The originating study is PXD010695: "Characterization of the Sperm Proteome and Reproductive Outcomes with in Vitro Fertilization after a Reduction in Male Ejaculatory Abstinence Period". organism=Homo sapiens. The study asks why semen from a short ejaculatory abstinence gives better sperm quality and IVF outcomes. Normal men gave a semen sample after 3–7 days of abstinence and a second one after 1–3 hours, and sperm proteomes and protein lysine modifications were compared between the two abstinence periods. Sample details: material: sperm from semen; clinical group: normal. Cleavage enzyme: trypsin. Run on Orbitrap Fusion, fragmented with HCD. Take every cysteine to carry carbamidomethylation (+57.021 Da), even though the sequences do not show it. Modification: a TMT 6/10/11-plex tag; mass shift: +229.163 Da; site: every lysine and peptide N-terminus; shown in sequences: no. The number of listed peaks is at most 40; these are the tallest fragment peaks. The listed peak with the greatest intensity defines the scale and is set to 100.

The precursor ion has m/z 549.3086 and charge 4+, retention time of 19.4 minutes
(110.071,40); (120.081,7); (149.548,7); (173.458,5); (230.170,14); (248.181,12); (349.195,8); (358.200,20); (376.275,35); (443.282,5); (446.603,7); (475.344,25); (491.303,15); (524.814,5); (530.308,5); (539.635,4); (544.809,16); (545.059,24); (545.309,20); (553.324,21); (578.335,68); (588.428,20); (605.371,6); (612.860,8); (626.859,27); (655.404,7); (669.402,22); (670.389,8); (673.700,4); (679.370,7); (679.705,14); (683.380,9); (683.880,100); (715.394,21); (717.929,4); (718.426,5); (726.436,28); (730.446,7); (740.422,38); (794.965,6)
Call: KGPSGYGFNLHSDK
Est. probability: 99%
Chemical formula: C91[13C]12H159N22[15N]3O27; Monoisotopic mass: 2193.2151 Da; Precursor error: -4.5 ppm; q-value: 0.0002; Protein: Na(+)/H(+) exchange regulatory cofactor NHE-RF1 (NHERF1, O14745); Order taken from the database: K1-G5
Ion assignments:
- immonium H, 110.071
- immonium F, 120.081
- whole tag, 230.170
- y4-H2O++, 349.195
- y4++, 358.200
- y1, 376.275
- b5++, 443.282
- y2, 491.303
- b6++, 524.814
- b11+++, 539.635
- precursor-H2O++++, 544.809
- precursor-NH3++++, 545.059
- precursor-NH3++++ M+1, 545.309
- b7++, 553.324
- y3, 578.335
- b8++, 626.859
- b9++, 683.880
- y4, 715.394
- b10++, 740.422